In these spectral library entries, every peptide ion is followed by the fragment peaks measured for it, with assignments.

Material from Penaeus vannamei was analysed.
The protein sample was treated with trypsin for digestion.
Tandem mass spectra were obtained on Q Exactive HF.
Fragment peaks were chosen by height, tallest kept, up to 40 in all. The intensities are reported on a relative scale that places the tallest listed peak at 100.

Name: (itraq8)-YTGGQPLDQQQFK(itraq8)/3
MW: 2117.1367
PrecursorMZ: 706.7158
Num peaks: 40
101.071 13 imm(Q)
110.071 12
141.093 17
143.101 10
145.099 18
147.110 17
163.111 15
172.071 14
183.149 19 internal PL-CO
201.182 31
203.183 23
205.190 9
211.143 10 internal PL
219.192 31
221.194 22
223.201 9
240.098 11
244.092 12 internal DQ
305.208 19 cleaved tag
319.190 12
323.220 10
326.171 32 internal PLD
451.313 52 y1
454.230 12
454.740 11
468.270 33 b1
569.322 15 b2
598.382 43 y2
626.339 9 b3
683.361 17 b4
700.387 11
709.413 14 y3-NH3
726.439 13 y3
783.426 17 a5
811.421 100 b5
852.995 8
1021.559 9 b7
1092.551 9
1107.612 9
1136.586 11 b8
Certainty: 99%

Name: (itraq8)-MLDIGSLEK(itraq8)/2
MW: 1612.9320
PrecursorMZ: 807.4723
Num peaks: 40
143.101 27
143.110 11
145.099 41
145.110 14
163.111 17
201.182 97
219.192 78
305.210 26 cleaved tag
344.163 9
362.174 7
408.256 17 a1
435.251 7
436.251 86 b1
451.316 47 y1
521.340 8 a2
549.334 26 b2
580.361 15 y2
663.357 7
664.361 100 b3
777.446 24 b4
780.475 7 y4
798.464 7 prec-H2O++
834.467 13 b5
837.497 30 y5
903.486 12 b6-H2O
921.498 15 b6
950.581 28 y6
1016.577 8 b7-H2O
1034.583 9 b7
1065.601 16 y7
1163.626 19 b8
1178.690 22 y8
1180.671 6
1181.638 6
1291.722 6
1308.701 6
1309.730 70
1395.756 19
1453.817 9
1471.830 14
Certainty: 99%

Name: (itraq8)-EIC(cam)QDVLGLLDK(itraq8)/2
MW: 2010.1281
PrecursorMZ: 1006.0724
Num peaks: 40
110.072 28
136.076 23
141.093 17
143.101 26
145.100 38
145.110 12
147.110 17
159.092 11
163.111 20
188.111 13
201.182 90
203.183 27
205.190 11
219.193 71
221.194 22
253.078 16
263.139 18
305.209 28
433.262 21
434.253 95 b1
451.315 100 y1
547.338 36 b2
565.356 15
566.345 23 y2
646.378 25
679.435 15 y3
707.367 11 b3
723.426 14
745.445 42
835.428 12 b4
849.538 21 y5
941.570 13
950.455 51 b5
962.622 12 y6
1049.524 28 b6
1162.611 21 b7
1219.628 20 b8
1332.716 12 b9
1560.824 12 b11
1706.934 16
Certainty: 99%